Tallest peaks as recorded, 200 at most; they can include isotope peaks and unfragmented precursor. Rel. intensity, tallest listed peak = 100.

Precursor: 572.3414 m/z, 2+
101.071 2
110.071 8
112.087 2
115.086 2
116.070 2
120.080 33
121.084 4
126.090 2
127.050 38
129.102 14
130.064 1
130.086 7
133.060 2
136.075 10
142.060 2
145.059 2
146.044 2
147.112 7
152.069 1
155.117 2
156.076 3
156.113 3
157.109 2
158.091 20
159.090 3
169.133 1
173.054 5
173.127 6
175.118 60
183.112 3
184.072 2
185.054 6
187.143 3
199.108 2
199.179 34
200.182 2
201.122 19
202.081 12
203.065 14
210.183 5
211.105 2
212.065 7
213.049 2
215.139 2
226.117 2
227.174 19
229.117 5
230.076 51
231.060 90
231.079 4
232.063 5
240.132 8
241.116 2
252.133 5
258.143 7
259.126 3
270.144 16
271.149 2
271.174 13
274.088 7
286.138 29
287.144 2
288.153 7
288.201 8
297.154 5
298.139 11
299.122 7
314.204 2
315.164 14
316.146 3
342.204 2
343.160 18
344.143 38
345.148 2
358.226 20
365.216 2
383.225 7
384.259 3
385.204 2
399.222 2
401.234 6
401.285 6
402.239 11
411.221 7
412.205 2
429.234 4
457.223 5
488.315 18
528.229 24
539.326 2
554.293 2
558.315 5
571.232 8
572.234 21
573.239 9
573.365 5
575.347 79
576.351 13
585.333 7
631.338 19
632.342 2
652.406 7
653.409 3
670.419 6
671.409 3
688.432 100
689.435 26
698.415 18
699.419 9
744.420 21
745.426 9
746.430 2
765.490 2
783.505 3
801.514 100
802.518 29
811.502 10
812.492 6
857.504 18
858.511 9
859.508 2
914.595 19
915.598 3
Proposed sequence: SDLLK[Formyl]LWIK
Probability: 40%
Alternatives: LSLDARSLLR 20%
Measured neutral mass: 1142.668 Da
Ion assignments under the best match:
y1-H2O 129.10
y1-NH3 130.09
y1 147.11
Imm-W 159.09
b2-H2O 185.05
b2 203.07
a3 288.15
b3-H2O 298.14
b3 316.15
y5++ 358.23
b4-H2O 411.22
b4 429.23
b5 585.33
b6 698.42
b6 13C 699.42
y6-NH3 811.50

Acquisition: Species sampled: Mus musculus. Digestion protease: trypsin. Recorded with HCD fragmentation (instrument: Q Exactive HF).